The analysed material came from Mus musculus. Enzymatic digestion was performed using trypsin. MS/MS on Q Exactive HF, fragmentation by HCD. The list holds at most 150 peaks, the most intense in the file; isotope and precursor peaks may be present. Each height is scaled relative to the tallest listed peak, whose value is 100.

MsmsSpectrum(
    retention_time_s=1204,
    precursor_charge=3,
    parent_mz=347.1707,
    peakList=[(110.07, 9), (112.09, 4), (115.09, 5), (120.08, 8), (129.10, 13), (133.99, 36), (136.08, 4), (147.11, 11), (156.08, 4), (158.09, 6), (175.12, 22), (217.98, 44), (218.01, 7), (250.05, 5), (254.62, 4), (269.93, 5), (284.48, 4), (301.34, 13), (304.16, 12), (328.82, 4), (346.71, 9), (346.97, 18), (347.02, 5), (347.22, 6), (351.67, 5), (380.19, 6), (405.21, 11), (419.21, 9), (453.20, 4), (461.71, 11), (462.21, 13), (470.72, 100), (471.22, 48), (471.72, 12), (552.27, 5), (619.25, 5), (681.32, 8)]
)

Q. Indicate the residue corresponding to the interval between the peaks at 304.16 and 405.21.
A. The separation is 101.05, consistent with threonine (T) at residue mass 101.05.

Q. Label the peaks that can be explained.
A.
- y1 +R, 175.12
- y2 +E, 304.16
- y3 +T, 405.21
- y4 +F, 552.27
- y5 +E, 681.32
- y6^2 +R, 419.21
- y7^2 +C, 470.72
- y1-NH3, 158.09
- y7-H2O^2, 461.71
- y7-NH3^2, 462.21
- R-NH3 immonium, 112.09
- F immonium, 120.08
- y7^2 iso1, 471.22
- y7^2 iso2, 471.72

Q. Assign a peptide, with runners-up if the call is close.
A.
- VCREFTER (0.99)

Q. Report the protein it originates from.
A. Ubiquitin carboxyl-terminal hydrolase isozyme L1 (Uchl1, Q9R0P9), residues 200 to 207.

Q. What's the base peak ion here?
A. You are looking at y7^2 at m/z 470.72, which corresponds to the last 7 residues (CREFTER), charge 2+.

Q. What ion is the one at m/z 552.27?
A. Peak m/z 552.27 -> y4: the last 4 residues (FTER), charge 1+.